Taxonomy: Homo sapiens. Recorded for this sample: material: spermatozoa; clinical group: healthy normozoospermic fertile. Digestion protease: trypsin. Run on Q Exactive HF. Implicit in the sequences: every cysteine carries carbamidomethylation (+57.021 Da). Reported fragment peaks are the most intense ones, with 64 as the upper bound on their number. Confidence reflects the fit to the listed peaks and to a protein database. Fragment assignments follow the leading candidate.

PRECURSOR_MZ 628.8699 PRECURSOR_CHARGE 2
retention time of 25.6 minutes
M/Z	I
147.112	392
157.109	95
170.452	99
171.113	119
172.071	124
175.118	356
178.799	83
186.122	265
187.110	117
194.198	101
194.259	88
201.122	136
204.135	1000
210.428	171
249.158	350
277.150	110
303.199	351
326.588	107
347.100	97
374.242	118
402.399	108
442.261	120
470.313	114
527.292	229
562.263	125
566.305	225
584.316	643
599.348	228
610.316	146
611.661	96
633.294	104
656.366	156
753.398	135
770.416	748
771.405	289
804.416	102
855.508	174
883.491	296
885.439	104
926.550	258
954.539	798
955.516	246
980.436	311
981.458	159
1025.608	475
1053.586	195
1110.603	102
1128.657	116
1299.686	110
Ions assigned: 147.112 = y1 +K, 204.135 = y2 +G, 303.199 = y3 +V, 374.242 = y4 +A, 470.313 = b4, 599.348 = b5 +E, 656.366 = b6 +G, 770.416 = b7 +N, 883.491 = b8 +I, 442.261 = b8^2+, 954.539 = b9 +A, 1053.586 = b10 +V, 186.122 = y2-H2O, 187.110 = y2-NH3, 753.398 = b7-NH3, 855.508 = a8, 1025.608 = a10, 171.113 = AV internal, 172.071 = GN internal, 201.122 = LS internal
ID: RLSIEGNIAVGK - 0.99
Formula: C54H97N17O17
Precursor mass error: +0.3 ppm
From protein: Deoxyguanosine kinase, mitochondrial (DGUOK, Q16854)
Taxon: Homo sapiens